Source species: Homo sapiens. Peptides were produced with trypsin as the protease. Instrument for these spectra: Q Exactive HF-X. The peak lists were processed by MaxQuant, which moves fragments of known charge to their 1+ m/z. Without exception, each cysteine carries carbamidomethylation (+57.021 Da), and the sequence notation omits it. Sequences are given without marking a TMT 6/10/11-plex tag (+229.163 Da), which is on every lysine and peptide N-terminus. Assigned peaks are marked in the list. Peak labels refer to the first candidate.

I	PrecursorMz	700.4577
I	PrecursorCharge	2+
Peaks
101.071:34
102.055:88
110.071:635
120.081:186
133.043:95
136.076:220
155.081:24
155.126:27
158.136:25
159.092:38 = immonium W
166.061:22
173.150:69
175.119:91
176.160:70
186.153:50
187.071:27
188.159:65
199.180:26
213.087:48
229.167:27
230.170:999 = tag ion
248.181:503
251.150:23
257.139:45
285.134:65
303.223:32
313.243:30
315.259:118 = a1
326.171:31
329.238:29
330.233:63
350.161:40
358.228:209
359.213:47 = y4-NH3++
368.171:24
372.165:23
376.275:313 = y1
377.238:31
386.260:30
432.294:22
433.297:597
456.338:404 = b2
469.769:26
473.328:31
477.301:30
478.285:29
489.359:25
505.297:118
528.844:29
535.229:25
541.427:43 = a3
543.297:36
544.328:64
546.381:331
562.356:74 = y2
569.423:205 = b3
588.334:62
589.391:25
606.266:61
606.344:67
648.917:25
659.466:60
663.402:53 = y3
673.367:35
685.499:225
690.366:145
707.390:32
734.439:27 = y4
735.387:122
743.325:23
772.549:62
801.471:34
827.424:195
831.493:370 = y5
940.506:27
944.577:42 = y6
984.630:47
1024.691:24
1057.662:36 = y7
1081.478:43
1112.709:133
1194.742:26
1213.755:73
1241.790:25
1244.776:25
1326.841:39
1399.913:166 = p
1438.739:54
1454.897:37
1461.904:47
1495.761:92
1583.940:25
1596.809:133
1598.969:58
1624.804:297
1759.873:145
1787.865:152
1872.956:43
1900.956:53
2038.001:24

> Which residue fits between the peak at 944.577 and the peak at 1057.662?
It works out to 113.085, which fits leucine or isoleucine (L/I) (residue mass 113.084).

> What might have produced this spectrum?
ILIPATWK - high

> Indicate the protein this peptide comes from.
Calcium-activated chloride channel regulator 2 (CLCA2, Q9UQC9), residues 87 to 94.

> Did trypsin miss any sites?
No.

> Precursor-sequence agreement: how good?
Theoretical m/z 700.4575; mass error +0.3 ppm.